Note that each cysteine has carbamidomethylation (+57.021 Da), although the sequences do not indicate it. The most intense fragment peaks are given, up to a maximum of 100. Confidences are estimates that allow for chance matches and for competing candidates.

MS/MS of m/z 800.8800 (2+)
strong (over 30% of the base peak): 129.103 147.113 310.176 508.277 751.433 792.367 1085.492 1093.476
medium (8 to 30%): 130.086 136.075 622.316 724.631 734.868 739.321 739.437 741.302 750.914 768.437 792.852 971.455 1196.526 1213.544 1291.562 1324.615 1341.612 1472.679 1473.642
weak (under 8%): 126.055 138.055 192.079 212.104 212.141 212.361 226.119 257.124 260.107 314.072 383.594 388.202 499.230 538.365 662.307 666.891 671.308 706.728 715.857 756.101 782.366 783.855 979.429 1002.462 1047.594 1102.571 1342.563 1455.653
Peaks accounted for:
147.113 y1 +K
310.176 y2 +Y
508.277 y4 +PT
622.316 y5 +N
971.455 y8 +GYE
1085.492 y9 +N
1213.544 y10 +Q
1341.612 y11 +Q
671.308 y11(2+)
388.202 b3 +KMQ
979.429 b8
1093.476 b9 +N
1291.562 b11 +PT
129.103 y1-H2O
130.086 y1-NH3
1196.526 y10-NH3
662.307 y11-H2O(2+)
499.230 b4-NH3
792.367 parent-NH3(2+)
212.104 int(NP)
257.124 int(QQ)
260.107 int(MQ)
136.075 immonium Y
Sequence: KMQQNGYENPTYK
Chance of being right: 0.99
Modified residues: none
Formula: C69H105N19O23S
Error: +6.4 ppm
Intensity explained: 63%
Protein's organism: Homo sapiens

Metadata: The sample was sourced from Homo sapiens. The sample: material: glioblastoma cell line cells. Fragmentation: HCD.